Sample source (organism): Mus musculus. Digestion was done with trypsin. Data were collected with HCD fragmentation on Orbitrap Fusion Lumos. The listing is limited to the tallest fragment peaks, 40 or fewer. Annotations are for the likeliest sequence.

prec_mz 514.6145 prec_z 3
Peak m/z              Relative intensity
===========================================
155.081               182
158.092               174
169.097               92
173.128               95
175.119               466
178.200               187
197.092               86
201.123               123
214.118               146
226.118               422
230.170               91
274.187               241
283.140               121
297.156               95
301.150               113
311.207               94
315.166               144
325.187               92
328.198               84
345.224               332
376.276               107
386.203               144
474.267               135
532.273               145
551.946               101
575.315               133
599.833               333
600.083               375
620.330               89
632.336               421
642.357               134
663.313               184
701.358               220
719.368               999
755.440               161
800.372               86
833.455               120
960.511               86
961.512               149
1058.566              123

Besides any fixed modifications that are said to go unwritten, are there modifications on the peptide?
None to report.

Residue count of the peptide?
The peptide has 16 residues.

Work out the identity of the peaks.
175.119 is y1 +R, 345.224 is y3 +GL, 474.267 is y4 +E, 575.315 is y5 +T, 632.336 is y6 +G, 719.368 is y7 +S, 960.511 is y10 +GAI, 214.118 is b2 +VN, 301.150 is b3 +S, 158.092 is y1-NH3, 328.198 is y3-NH3, 701.358 is y7-H2O, 197.092 is b2-NH3, 283.140 is b3-H2O, 155.081 is PG internal, 169.097 is AP internal, 173.128 is SL-CO internal, 201.123 is SL internal, 226.118 is APG internal, 297.156 is APGA internal, 315.166 is NSL internal, 386.203 is NSLA internal

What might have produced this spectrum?
* VNSLAPGAISGTEGLR, 0.99

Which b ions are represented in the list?
b2 and b3.

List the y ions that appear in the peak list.
y1, y3, y4, y5, y6, y7 and y10.